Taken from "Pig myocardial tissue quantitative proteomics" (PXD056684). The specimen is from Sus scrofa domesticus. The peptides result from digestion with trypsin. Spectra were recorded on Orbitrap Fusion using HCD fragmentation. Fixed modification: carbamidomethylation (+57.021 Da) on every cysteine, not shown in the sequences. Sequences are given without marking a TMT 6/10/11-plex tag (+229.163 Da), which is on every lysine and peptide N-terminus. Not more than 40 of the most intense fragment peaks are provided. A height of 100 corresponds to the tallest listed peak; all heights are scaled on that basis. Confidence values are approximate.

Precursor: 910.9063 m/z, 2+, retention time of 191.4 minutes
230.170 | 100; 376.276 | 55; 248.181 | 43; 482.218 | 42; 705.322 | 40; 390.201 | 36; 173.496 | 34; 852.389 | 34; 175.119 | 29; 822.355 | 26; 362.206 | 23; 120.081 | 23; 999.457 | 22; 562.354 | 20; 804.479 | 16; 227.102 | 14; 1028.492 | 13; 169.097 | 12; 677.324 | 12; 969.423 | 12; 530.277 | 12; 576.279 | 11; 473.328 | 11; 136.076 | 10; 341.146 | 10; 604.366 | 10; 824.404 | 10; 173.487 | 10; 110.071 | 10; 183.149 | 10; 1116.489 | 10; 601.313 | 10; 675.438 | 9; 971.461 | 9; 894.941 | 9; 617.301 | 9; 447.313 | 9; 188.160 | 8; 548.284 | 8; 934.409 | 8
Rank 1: CWEFFPAGDCFR 99%
Molecular formula: C81[13C]4H114N19[15N]O21S2
Monoisotopic mass: 1819.8013 Da
Bond coverage: 7 of 11
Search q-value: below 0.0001
Precursor neutral mass: 1819.798 Da
Order taken from the database: P6-D9, C10-F11
Ion assignments:
| m/z | ion |
|---|---|
| 230.170 | cleaved tag |
| 482.218 | y(3) |
| 705.322 | b(3) |
| 390.201 | b(1) |
| 852.389 | b(4) |
| 175.119 | y(1) |
| 822.355 | y(7) |
| 362.206 | a(1) |
| 120.081 | imm. F |
| 999.457 | b(5) |
| 169.097 | internal PA |
| 677.324 | a(3) |
| 969.423 | y(8) |
| 576.279 | b(2) |
| 341.146 | internal PAGD |
| 1116.489 | y(9) |
| 971.461 | a(5) |
| 548.284 | a(2) |